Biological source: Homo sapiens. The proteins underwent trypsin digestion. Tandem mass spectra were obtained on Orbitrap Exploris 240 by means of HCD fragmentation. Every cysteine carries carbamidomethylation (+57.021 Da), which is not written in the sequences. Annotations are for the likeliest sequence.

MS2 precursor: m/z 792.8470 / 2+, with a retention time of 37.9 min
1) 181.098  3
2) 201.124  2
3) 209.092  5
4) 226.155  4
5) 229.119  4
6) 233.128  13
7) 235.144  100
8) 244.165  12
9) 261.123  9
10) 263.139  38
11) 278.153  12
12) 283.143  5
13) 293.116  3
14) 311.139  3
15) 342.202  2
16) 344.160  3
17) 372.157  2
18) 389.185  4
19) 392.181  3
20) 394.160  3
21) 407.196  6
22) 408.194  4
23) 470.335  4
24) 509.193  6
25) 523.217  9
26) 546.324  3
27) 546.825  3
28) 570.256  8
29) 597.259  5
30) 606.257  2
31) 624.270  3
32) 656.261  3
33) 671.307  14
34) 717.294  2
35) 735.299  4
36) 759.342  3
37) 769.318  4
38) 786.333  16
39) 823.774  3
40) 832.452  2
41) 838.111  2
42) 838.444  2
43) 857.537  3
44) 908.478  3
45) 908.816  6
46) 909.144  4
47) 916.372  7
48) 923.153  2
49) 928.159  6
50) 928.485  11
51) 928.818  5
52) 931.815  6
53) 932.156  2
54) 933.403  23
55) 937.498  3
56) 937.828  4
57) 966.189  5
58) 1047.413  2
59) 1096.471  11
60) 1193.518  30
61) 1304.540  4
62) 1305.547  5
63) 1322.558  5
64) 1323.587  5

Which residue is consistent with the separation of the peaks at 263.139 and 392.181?
Gap 129.042: glutamate (E), residue mass 129.043.

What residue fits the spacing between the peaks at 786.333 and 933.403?
The interval measures 147.070 and matches phenylalanine (F), residue mass 147.068.

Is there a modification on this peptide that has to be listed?
The answer is no.

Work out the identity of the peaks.
278.153 is y2, 407.196 is y3, 570.256 is y4, 671.307 is y5, 786.333 is y6, 933.403 is y7, 1096.471 is y8, 1193.518 is y9, 597.259 is y9 2+, 1322.558 is y10, 263.139 is b2, 392.181 is b3, 261.123 is y2-NH3, 389.185 is y3-H2O, 916.372 is y7-NH3, 1304.540 is y10-H2O, 235.144 is a2, 201.124 is VE-CO internal, 229.119 is VE internal, 283.143 is YF-CO internal, 293.116 is YE internal, 311.139 is YF internal, 394.160 is TYE internal, 408.194 is PYF internal, 523.217 is PYFD internal, 624.270 is PYFDT internal, 1305.547 is y10-H2O 13C

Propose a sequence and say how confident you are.
* YVEPYFDTYEMK, confident, 99%

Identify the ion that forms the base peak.
m/z 235.144: a2, the first 2 residues (YV), charge 1+, minus CO.

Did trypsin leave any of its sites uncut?
No missed cleavages.

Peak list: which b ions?
b2 and b3.